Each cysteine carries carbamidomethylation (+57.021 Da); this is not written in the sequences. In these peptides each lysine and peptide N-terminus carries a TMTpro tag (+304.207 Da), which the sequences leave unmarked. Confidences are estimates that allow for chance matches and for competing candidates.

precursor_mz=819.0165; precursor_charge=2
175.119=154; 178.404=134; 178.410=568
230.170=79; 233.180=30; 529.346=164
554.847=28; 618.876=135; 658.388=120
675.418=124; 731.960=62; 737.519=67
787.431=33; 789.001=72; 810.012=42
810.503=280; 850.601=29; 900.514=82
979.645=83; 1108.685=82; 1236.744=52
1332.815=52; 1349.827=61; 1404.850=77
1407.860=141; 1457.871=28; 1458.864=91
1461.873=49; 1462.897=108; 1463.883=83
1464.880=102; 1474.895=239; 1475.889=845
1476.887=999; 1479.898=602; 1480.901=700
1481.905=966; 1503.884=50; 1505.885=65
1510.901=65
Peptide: KLEEQILR - confident, 99%
Modified residues: only the fixed ones
Chemical formula: C61[13C]14H131N15[15N]4O20
Calculated mass: 1636.0169 Da
Mass error: +1.0 ppm
Backbone bonds with an ion: 7 of 7
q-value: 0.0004
Source protein: PAXIP1-associated glutamate-rich protein 1 (PAGR1, Q9BTK6)
Species: Homo sapiens
Residues whose order the peaks leave open: none
Marked peaks:
- y1, 175.119
- y4, 529.346
- b4^2, 554.847
- b5^2, 618.876
- y5, 658.388
- b6^2, 675.418
- b7^2, 731.960
- b1, 737.519
- y6, 787.431
- prec-18^2, 810.012
- prec-17^2, 810.503
- b2, 850.601
- y7, 900.514
- b3, 979.645
- b4, 1108.685
- b5, 1236.744
- b6, 1349.827

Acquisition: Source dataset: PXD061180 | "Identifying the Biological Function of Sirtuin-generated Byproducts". Derived from Homo sapiens. Protease used: trypsin. Tandem mass spectra were obtained on Orbitrap Fusion Lumos by means of HCD fragmentation.